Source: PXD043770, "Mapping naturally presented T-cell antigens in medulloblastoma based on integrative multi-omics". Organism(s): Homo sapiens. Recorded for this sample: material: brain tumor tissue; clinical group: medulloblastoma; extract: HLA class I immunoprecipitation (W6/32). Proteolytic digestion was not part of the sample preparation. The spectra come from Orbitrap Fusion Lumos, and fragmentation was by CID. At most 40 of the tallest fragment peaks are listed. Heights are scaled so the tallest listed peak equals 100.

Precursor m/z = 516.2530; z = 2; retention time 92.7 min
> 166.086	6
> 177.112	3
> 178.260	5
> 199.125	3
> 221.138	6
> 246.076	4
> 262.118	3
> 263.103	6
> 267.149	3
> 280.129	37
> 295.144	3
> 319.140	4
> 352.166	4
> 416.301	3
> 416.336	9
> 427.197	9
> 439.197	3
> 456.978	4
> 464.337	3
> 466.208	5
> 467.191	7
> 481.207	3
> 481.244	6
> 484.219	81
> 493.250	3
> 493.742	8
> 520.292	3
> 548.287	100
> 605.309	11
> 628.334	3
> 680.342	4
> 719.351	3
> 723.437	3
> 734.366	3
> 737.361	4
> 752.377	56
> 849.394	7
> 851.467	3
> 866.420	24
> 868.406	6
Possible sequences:
1. FFGPVGFNF, 99%
Mods: none
Chemical formula: C54H66N10O11
Precursor mass error: +0.2 ppm
Share of listed intensity explained: 82%
From protein: Derlin-2 (DERL2, Q9GZP9)
Organism: Homo sapiens
Observed mass: 1030.491 Da
Order taken from the database: P4-V5
Peaks accounted for:
- y1, 166.086
- y2-H2O, 262.118
- y2-NH3, 263.103
- a2, 267.149
- y2, 280.129
- b2, 295.144
- GFN internal, 319.140
- b3, 352.166
- y3, 427.197
- y4-H2O, 466.208
- y4-NH3, 467.191
- y4, 484.219
- a5, 520.292
- b5, 548.287
- b6, 605.309
- y6, 680.342
- b7-H2O, 734.366
- y7, 737.361
- b7, 752.377
- b8-NH3, 849.394
- b8, 866.420